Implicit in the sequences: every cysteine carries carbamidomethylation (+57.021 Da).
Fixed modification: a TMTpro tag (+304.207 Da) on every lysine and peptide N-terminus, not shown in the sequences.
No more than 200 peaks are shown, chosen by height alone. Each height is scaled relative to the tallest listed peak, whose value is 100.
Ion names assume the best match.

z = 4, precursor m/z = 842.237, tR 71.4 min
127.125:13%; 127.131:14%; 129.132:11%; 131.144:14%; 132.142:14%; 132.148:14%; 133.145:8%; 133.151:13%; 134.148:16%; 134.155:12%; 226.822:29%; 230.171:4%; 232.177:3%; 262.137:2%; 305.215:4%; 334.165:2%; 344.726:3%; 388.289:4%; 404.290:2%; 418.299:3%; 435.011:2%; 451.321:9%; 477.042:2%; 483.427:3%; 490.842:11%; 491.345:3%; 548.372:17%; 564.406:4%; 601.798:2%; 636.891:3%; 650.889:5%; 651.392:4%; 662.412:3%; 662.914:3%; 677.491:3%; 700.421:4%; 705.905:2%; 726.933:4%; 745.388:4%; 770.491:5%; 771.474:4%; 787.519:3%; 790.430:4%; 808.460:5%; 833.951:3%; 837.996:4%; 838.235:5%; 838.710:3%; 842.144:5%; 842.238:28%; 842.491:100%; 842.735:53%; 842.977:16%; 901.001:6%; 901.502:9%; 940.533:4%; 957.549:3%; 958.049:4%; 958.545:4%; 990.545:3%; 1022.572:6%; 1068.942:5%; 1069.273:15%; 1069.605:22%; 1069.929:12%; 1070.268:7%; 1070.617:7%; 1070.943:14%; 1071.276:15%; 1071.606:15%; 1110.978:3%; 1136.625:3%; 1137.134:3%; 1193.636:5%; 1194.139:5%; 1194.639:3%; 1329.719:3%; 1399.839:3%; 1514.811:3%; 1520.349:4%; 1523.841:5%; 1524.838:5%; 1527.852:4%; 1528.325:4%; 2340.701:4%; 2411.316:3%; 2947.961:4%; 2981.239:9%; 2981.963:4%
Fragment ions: 451.321 (y1 +K), 548.372 (y2 +P), 490.842 (y3^2+ +K), 662.412 (y6^2+ +IDD), 726.933 (y7^2+ +E), 940.533 (y11^2+), 418.299 (b1 +L), 344.726 (b3^2+ +NR), 787.519 (b4 +V), 650.889 (b9^2+), 1399.839 (b10 +V), 700.421 (b10^2+), 808.460 (b12^2+ +SE), 901.001 (b14^2+ +GQ), 957.549 (b15^2+ +L), 1193.636 (b19^2+), 770.491 (b4-17), 842.238 (parent^4+), 305.215 (cleaved tag), 127.125 (reporter), 127.131 (reporter), 129.132 (reporter), 131.144 (reporter), 132.142 (reporter), 132.148 (reporter), 133.145 (reporter), 133.151 (reporter), 134.148 (reporter), 134.155 (reporter), 491.345 (y3^2+ iso1), 651.392 (b9^2+ iso1), 662.914 (y6^2+ iso1), 842.491 (parent^4+ iso1), 842.735 (parent^4+ iso2), 901.502 (b14^2+ iso1), 958.049 (b15^2+ iso1), 958.545 (b15^2+ iso2), 1194.139 (b19^2+ iso1), 1194.639 (b19^2+ iso2)
What it could be:
- LNRVPPVGYVSEGQLEIDDKPK (confidence 0.99)
Modified residues: only the fixed ones; Chemical formula: C133[13C]21H252N32[15N]6O44; Calculated monoisotopic mass: 3364.9176 Da; Explained intensity: 60%; Protein: Uncharacterized protein (Bd3505, Q6MHN5); Residues the ladder does not order: N2-R3, P5-Y9, G13-Q14, I17-D19

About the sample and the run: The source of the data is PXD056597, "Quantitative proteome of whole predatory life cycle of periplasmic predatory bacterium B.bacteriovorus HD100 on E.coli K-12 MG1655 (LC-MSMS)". The sample under study is from Bdellovibrio bacteriovorus HD100. enzyme=trypsin. Spectrometer: Orbitrap Fusion Lumos.